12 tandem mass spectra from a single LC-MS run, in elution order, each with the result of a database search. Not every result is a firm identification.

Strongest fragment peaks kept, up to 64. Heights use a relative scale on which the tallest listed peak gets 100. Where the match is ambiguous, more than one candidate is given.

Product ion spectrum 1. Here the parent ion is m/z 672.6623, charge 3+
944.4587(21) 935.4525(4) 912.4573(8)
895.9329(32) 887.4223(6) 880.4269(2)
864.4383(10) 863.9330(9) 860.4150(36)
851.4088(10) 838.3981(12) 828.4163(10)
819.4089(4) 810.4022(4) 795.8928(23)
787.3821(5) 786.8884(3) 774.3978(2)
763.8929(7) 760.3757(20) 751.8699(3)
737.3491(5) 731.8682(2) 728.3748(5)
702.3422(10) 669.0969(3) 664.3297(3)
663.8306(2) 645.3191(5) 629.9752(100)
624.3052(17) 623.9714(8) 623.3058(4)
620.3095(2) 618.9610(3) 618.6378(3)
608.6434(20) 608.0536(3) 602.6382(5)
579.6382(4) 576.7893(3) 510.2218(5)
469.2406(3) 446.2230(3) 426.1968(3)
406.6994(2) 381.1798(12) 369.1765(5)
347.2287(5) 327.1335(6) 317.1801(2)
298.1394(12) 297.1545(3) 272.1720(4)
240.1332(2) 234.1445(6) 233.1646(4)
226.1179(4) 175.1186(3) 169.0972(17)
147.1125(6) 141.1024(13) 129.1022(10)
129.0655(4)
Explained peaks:
147.1125  y1
381.1798  y3
510.2218  y4
623.3058  y5
737.3491  y6
369.1765  y6²⁺
838.3981  y7
731.8682  y12²⁺
760.3757  y13²⁺
795.8928  y14²⁺
860.4150  y15²⁺
895.9329  y16²⁺
944.4587  y17²⁺
629.9752  y17³⁺
129.0655  b2
226.1179  b3
297.1545  b4
426.1968  b5
129.1022  y1-H2O
317.1801  y3-CH4SO
446.2230  y4-CH4SO
774.3978  y7-CH4SO
728.3748  y13-CH4SO²⁺
763.8929  y14-CH4SO²⁺
786.8884  y14-H2O²⁺
787.3821  y14-NH3²⁺
828.4163  y15-CH4SO²⁺
851.4088  y15-H2O²⁺
863.9330  y16-CH4SO²⁺
887.4223  y16-NH3²⁺
912.4573  y17-CH4SO²⁺
141.1024  int(AP-CO)
169.0972  int(AP)
240.1332  int(KE[Dehydrated])
298.1394  int(PAE)
864.4383  y16-CH4SO²⁺ iso1
Candidate peptides:
* GAPAEAGKE[Dehydrated]QKETNIESM[Oxidation]K: possible, 40%
* GAPAEAGKEQKE[Dehydrated]TNIESM[Oxidation]K: possible, 40%
* something unlisted: unlikely, 20%
The fragments leave the site open.

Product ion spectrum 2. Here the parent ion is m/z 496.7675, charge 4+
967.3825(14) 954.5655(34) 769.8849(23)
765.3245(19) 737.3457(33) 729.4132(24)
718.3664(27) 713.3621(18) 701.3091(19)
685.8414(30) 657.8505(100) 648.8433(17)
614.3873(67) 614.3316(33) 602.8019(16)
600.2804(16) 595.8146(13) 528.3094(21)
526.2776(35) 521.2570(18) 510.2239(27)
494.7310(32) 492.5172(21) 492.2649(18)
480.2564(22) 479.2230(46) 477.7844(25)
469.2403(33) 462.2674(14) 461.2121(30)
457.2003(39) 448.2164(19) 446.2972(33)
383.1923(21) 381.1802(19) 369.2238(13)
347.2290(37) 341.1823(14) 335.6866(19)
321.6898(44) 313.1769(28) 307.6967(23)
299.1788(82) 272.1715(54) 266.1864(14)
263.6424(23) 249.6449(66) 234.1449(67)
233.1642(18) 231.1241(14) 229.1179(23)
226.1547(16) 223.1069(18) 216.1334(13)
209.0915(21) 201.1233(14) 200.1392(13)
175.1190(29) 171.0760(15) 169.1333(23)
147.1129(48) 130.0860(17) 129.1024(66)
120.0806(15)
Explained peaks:
147.1129  y1
234.1449  y2
347.2290  y3
446.2972  y4
614.3873  y6
307.6967  y6²⁺
729.4132  y7
954.5655  y9
477.7844  y9²⁺
528.3094  y10²⁺
614.3316  y12²⁺
657.8505  y13²⁺
713.3621  y14²⁺
335.6866  b6²⁺
685.8414  b13²⁺
769.8849  b15²⁺
129.1024  y1-H2O
130.0860  y1-NH3
216.1334  y2-H2O
648.8433  y13-H2O²⁺
492.2649  parent-H2O⁴⁺
492.5172  parent-NH3⁴⁺
201.1233  int(IS)
226.1547  int(PK)
341.1823  int(PKD)
383.1923  int(DPAV)
Candidate peptides:
* KHPPVE[Dehydrated]SGDTPKDPAVISK: likely, 75%
* KHPPVES[Dehydrated]GDTPKDPAVISK: unlikely, 10%
* something unlisted: unlikely, 15%
The fragments leave the site open.

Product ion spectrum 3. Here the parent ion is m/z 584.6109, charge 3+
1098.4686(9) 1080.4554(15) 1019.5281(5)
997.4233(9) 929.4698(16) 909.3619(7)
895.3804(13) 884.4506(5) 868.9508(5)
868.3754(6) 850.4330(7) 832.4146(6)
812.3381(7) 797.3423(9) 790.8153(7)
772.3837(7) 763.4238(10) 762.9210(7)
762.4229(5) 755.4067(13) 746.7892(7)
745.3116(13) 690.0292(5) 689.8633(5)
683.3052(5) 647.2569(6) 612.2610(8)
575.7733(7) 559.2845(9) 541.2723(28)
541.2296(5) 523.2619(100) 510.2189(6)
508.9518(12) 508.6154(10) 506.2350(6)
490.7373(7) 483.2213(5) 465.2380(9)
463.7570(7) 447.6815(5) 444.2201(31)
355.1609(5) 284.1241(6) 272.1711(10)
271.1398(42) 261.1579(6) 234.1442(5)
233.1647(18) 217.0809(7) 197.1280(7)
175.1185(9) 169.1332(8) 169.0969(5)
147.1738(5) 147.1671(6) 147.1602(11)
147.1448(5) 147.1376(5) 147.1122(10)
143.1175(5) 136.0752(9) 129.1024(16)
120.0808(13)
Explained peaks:
175.1185  y1
444.2201  y4
541.2723  y5
271.1398  y5²⁺
755.4067  y7
884.4506  y8
483.2213  b6
797.3423  b10
868.3754  b11
997.4233  b12
1098.4686  b13
523.2619  y5-H2O
1080.4554  b13-H2O
169.0969  int(AP)
355.1609  int(PAEG)
Candidate peptides:
* GGAPAEGEGAAETLPE[Dehydrated]ASR: unlikely, 20%
* GGAPAEGEGAAETLPEAS[Dehydrated]R: unlikely, 15%
* something unlisted: likely, 65%
The fragments leave the site open.

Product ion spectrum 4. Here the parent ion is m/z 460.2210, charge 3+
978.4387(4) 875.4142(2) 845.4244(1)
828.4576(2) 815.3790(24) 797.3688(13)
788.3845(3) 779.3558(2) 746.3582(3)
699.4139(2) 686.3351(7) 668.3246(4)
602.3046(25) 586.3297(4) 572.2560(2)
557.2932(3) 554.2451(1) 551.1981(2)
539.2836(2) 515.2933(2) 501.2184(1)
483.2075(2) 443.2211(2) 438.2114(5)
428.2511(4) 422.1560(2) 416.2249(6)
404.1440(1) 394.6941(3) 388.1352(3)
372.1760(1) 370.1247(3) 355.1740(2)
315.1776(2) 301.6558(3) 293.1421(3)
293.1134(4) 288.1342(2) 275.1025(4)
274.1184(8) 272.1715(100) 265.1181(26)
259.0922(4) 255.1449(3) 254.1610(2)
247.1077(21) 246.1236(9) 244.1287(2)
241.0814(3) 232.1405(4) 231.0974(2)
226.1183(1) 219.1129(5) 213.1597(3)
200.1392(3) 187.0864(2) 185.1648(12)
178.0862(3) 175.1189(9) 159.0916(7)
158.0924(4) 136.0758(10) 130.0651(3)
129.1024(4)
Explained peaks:
175.1189  y1
272.1715  y2
515.2933  y4
586.3297  y5
699.4139  y6
828.4576  y7
293.1134  b2
422.1560  b3
551.1981  b4
554.2451  b9²⁺
158.0924  y1-NH3
254.1610  y2-H2O
255.1449  y2-NH3
275.1025  b2-H2O
404.1440  b3-H2O
265.1181  a2
200.1392  int(AK)
231.0974  int(EE-CO)
241.0814  int(EE-H2O)
244.1287  int(KD)
259.0922  int(EE)
370.1247  int(EEE-H2O)
372.1760  int(EEL)
388.1352  int(EEE)
428.2511  int(LAKD)
501.2184  int(EEEL)
136.0758  immonium Y
Candidate peptides:
* [Acetyl]-SYEEELAKDPR: probable, 85%
* something unlisted: unlikely, 15%

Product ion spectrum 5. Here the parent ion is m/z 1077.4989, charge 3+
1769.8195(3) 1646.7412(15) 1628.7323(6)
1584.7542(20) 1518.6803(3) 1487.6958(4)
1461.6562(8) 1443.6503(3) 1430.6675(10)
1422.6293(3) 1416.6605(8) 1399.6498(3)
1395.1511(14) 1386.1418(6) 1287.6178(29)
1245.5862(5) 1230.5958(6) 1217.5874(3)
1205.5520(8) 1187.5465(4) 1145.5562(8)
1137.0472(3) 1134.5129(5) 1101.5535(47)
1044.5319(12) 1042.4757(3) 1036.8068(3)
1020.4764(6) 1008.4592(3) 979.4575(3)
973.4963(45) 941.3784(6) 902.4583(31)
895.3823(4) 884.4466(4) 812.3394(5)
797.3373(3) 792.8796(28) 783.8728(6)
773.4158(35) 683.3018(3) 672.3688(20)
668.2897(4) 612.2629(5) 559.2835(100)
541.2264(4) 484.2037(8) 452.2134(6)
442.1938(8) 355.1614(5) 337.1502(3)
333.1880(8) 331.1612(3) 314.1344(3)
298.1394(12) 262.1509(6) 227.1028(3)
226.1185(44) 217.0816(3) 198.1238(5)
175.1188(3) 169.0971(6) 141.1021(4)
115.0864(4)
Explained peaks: no assignments
Candidate peptides: no peptide assigned

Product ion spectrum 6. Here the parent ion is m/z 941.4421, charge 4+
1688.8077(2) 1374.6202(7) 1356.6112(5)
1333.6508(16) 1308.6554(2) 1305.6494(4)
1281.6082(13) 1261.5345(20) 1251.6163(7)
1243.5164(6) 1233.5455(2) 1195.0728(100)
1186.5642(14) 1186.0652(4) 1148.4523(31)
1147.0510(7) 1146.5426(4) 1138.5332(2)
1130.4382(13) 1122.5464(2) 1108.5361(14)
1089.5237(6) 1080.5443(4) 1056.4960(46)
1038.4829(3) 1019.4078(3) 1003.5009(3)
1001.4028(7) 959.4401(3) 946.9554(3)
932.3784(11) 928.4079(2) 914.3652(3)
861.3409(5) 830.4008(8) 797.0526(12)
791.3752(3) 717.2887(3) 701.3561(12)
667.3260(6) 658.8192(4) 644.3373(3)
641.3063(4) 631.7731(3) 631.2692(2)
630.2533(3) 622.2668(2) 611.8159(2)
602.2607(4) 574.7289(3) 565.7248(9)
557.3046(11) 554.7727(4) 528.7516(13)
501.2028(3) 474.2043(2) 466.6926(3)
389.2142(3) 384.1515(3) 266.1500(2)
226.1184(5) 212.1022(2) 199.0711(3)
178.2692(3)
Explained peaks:
389.2142  y4
557.3046  y6
644.3373  y7
701.3561  y8
830.4008  y9
959.4401  y10
1056.4960  y11
528.7516  y11²⁺
1281.6082  y13
641.3063  y13²⁺
946.9554  y18²⁺
1003.5009  y19²⁺
1089.5237  y21²⁺
1146.5426  y22²⁺
1195.0728  y23²⁺
797.0526  y23³⁺
1251.6163  y24²⁺
474.2043  b5
602.2607  b6
717.2887  b7
861.3409  b9
932.3784  b10
1019.4078  b11
1148.4523  b12
1261.5345  b13
1374.6202  b14
1186.0652  b23²⁺
1038.4829  y11-H2O
1186.5642  y23-NH3²⁺
914.3652  b10-H2O
1001.4028  b11-H2O
1130.4382  b12-H2O
1243.5164  b13-H2O
1356.6112  b14-H2O
1233.5455  a13
199.0711  int(SE[Dehydrated])
212.1022  int(PN)
226.1184  int(PQ)
384.1515  int(PNGD)
630.2533  int(PSMAQD)
1147.0510  y22²⁺ iso1
Candidate peptides:
* SPSMAQDSGASELLPNGDLEKRSE[Dehydrated]PQPEEGSPAGGQK: possible, 45%
* SPSMAQDSGASELLPNGDLE[Dehydrated]KRSEPQPEEGSPAGGQK: unlikely, 20%
* SPSMAQDSGASELLPNGDLEKRS[Dehydrated]EPQPEEGSPAGGQK: unlikely, 15%
* something unlisted: unlikely, 20%
The fragments leave the site open.

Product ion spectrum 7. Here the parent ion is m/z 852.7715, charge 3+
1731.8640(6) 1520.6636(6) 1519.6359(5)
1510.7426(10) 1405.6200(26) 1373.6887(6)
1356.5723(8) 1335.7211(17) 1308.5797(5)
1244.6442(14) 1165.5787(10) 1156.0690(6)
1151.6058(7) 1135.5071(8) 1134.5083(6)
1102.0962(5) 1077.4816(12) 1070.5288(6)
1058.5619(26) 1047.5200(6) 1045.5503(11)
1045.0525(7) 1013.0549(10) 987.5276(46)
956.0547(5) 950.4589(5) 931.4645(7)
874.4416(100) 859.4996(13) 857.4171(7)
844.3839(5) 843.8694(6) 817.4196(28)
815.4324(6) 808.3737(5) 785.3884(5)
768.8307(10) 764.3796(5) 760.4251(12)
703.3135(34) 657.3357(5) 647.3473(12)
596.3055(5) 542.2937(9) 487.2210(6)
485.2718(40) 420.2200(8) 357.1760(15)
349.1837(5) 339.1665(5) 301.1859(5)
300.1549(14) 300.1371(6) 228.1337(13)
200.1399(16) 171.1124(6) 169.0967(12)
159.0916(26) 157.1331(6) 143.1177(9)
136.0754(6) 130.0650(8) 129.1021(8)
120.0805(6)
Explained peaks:
301.1859  y3
485.2718  y5
817.4196  y8
874.4416  y9
987.5276  y10
1058.5619  y11
1244.6442  y12
1373.6887  y13
228.1337  b2
357.1760  b3
1070.5288  b9
785.3884  b13²⁺
129.1021  y1-H2O
596.3055  y6-NH3
857.4171  y9-NH3
1156.0690  y21-H2O²⁺
339.1665  b3-H2O
200.1399  a2
143.1177  int(LG-CO)
171.1124  int(LG)
487.2210  int(PM[Oxidation]IE)
120.0805  immonium F
159.0916  immonium W
Candidate peptides:
* [Carbamidomethyl]-AVEVQNKPM[Oxidation]IEWALGGFQPSGPK: possible, 50%
* AVE[Carbamidomethyl]VQNKPM[Oxidation]IEWALGGFQPSGPK: unlikely, 10%
* AVEVQNK[Carbamidomethyl]PM[Oxidation]IEWALGGFQPSGPK: unlikely, 5%
* something unlisted: unlikely, 35%
The fragments leave the site open.

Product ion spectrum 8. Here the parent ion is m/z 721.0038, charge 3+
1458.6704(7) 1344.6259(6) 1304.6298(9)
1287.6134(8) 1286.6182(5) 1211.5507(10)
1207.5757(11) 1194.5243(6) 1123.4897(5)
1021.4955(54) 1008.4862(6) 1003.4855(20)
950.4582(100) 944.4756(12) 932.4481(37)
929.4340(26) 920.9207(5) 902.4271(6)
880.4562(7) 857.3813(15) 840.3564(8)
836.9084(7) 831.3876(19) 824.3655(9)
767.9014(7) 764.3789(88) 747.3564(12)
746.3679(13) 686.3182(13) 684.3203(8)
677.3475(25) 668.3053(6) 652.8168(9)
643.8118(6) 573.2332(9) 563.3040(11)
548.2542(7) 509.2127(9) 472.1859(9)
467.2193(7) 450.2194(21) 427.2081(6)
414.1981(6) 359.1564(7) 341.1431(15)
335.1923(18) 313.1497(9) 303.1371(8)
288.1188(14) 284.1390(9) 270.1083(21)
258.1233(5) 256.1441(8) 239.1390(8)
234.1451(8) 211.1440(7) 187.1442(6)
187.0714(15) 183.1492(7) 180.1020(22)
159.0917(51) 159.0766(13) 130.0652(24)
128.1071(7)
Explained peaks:
234.1451  y2
335.1923  y3
450.2194  y4
563.3040  y5
677.3475  y6
764.3789  y7
950.4582  y8
1021.4955  y9
1207.5757  y10
1304.6298  y11
652.8168  y11²⁺
187.0714  b2
288.1188  b3
359.1564  b4
573.2332  b6
686.3182  b7
857.3813  b9
1211.5507  b12
746.3679  y7-H2O
747.3564  y7-NH3
932.4481  y8-H2O
467.2193  y8-NH3²⁺
1003.4855  y9-H2O
1286.6182  y11-H2O
643.8118  y11-H2O²⁺
1344.6259  y12-NH3
1458.6704  y13-NH3
270.1083  b3-H2O
341.1431  b4-H2O
472.1859  b5-H2O
668.3053  b7-H2O
840.3564  b9-NH3
1123.4897  b11-NH3
1194.5243  b12-NH3
159.0766  a2
256.1441  int(PW-CO)
258.1233  int(WA)
284.1390  int(PW)
1287.6134  y11-H2O iso1
Candidate peptides:
* GETAMT[Dehydrated]INGPWAWSNIDTSK: probable, 85%
* something unlisted: unlikely, 15%

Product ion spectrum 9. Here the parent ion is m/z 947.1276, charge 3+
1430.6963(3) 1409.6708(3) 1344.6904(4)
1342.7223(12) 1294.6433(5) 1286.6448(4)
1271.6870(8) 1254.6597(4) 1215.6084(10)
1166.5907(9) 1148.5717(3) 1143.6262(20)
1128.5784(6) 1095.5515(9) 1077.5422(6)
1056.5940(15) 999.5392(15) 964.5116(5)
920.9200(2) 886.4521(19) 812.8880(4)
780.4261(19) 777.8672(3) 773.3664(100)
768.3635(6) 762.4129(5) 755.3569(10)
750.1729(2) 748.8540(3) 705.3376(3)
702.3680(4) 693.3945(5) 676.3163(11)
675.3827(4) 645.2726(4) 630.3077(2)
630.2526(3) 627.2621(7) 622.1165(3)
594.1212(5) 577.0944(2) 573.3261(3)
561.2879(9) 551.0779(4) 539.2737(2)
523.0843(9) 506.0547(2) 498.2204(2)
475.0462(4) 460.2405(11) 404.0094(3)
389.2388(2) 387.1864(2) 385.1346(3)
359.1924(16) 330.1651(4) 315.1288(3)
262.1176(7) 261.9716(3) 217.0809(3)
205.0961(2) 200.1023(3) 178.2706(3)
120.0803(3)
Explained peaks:
389.2388  y3
561.2879  y5
755.3569  y7
693.3945  b7-H2O
780.4261  b8-H2O
964.5116  b10-H2O
1095.5515  b11-H2O
1166.5907  b12-H2O
1294.6433  b13-H2O
1409.6708  b14-H2O
705.3376  b14-H2O²⁺
748.8540  b15-H2O²⁺
777.8672  b16-NH3²⁺
812.8880  b17-H2O²⁺
920.9200  b19-H2O²⁺
Candidate peptides:
* DPAVISKSPSMAQDSGASELLPN[Ammonia-loss]GDLEK: unlikely, 35%
* something unlisted: likely, 65%

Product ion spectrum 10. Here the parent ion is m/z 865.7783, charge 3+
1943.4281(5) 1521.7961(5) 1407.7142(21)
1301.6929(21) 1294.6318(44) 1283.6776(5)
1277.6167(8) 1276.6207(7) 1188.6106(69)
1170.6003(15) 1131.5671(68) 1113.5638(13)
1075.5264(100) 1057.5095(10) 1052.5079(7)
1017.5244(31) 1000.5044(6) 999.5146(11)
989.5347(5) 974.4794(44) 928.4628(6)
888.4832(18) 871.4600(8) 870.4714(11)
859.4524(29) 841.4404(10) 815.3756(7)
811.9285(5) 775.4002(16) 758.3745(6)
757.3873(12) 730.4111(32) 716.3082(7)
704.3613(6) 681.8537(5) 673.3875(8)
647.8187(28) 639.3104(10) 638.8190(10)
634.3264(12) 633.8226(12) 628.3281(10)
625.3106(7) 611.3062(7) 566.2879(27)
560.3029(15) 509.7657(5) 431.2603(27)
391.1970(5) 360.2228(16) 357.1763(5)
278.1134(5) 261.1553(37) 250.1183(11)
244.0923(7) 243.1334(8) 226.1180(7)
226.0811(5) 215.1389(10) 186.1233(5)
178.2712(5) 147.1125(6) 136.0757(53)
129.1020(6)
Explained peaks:
147.1125  y1
261.1553  y2
360.2228  y3
431.2603  y4
560.3029  y5
673.3875  y6
730.4111  y7
859.4524  y8
974.4794  y9
1075.5264  y10
1188.6106  y11
1301.6929  y12
243.1334  b2
628.3281  b5
775.4002  b6
888.4832  b7
1017.5244  b8
1131.5671  b9
566.2879  b9²⁺
1294.6318  b10
647.8187  b10²⁺
1407.7142  b11
704.3613  b11²⁺
129.1020  y1-H2O
841.4404  y8-H2O
1057.5095  y10-H2O
1170.6003  y11-H2O
1283.6776  y12-H2O
611.3062  b5-NH3
757.3873  b6-H2O
758.3745  b6-NH3
870.4714  b7-H2O
871.4600  b7-NH3
999.5146  b8-H2O
1000.5044  b8-NH3
1113.5638  b9-H2O
1276.6207  b10-H2O
638.8190  b10-H2O²⁺
639.3104  b10-NH3²⁺
215.1389  a2
989.5347  a8
226.0811  int(EN-H2O)
244.0923  int(EN)
250.1183  int(NY-CO)
278.1134  int(NY)
357.1763  int(LEN)
391.1970  int(NYL)
136.0757  immonium Y
1277.6167  b10-H2O iso1
Candidate peptides:
* ELAK[Carbamidomethyl]EFLENYLLTDEGLEAVNK: possible, 55%
* ELAKE[Carbamidomethyl]FLENYLLTDEGLEAVNK: unlikely, 20%
* something unlisted: unlikely, 25%
The fragments leave the site open.

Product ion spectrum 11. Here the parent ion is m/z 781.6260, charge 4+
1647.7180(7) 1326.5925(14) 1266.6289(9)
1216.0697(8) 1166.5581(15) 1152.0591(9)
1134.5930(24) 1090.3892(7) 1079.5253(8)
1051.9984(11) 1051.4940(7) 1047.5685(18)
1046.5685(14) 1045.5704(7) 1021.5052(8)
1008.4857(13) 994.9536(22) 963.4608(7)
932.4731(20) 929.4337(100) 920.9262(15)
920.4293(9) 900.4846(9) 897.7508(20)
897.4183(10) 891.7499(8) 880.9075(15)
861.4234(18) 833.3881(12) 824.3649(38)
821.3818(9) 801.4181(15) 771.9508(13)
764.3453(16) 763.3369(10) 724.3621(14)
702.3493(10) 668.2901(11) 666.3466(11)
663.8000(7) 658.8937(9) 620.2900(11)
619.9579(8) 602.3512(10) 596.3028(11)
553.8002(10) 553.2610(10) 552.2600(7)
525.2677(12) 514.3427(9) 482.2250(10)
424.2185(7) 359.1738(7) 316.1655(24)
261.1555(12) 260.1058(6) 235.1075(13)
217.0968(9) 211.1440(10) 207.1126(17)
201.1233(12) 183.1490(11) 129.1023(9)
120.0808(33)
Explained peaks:
261.1555  y2
424.2185  y3
525.2677  y4
596.3028  y5
724.3621  y6
861.4234  y7
1008.4857  y8
1079.5253  y9
1166.5581  y10
1326.5925  y11
663.8000  y11²⁺
1647.7180  y14
824.3649  y14²⁺
880.9075  y15²⁺
929.4337  y16²⁺
619.9579  y16³⁺
1152.0591  y19²⁺
897.7508  y22³⁺
235.1075  b2
821.3818  b7
1266.6289  b10
129.1023  y1-H2O
920.4293  y16-H2O²⁺
920.9262  y16-NH3²⁺
217.0968  b2-H2O
316.1655  b3-H2O
207.1126  a2
183.1490  int(PL-CO)
201.1233  int(LS)
211.1440  int(PL)
260.1058  int(VC[Carbamidomethyl])
359.1738  int(VVC[Carbamidomethyl])
120.0808  immonium F
620.2900  y16³⁺ iso1
Candidate peptides:
* FSVVC[Carbamidomethyl]VEK[Carbamidomethyl]LM[Oxidation]PLSSFC[Carbamidomethyl]SAFHQATYNK: likely, 70%
* something unlisted: unlikely, 30%

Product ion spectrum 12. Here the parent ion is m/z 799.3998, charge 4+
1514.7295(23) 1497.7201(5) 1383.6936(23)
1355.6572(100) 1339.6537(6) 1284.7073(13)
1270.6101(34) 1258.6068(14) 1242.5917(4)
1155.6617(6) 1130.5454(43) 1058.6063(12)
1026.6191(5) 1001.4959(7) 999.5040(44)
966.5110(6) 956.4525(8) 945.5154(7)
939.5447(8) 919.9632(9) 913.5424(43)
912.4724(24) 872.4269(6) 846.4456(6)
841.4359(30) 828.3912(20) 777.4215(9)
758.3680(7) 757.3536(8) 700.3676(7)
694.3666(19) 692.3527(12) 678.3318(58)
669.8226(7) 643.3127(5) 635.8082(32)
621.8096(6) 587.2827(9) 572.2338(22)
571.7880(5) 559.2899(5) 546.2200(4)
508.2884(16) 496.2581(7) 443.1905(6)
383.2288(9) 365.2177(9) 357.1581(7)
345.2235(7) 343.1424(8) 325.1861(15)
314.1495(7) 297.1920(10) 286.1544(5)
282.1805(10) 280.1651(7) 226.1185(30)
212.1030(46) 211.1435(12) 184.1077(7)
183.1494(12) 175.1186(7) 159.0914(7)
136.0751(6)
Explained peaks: no assignments
Candidate peptides: unknown

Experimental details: Material from Homo sapiens was analysed. Cross-linking mass spectrometry of recombinant DNMT3A1 (residues 1-427) bound to H3Kc36me2-modified nucleosomes, to map the interfaces between the methyltransferase and the nucleosome. All runs come from one cross-linked complex and are repeat injections or replicates, with no condition groups. Conditions of this sample: material: recombinant DNMT3A1 (1-427) in complex with H3Kc36me2 nucleosomes; treatment: EDC/sulfo-NHS cross-linking; extract: gel bands above DNMT3A1 1-427, tryptic digest. Enzyme used for proteolysis: trypsin. The measurements were made on Orbitrap Fusion Lumos.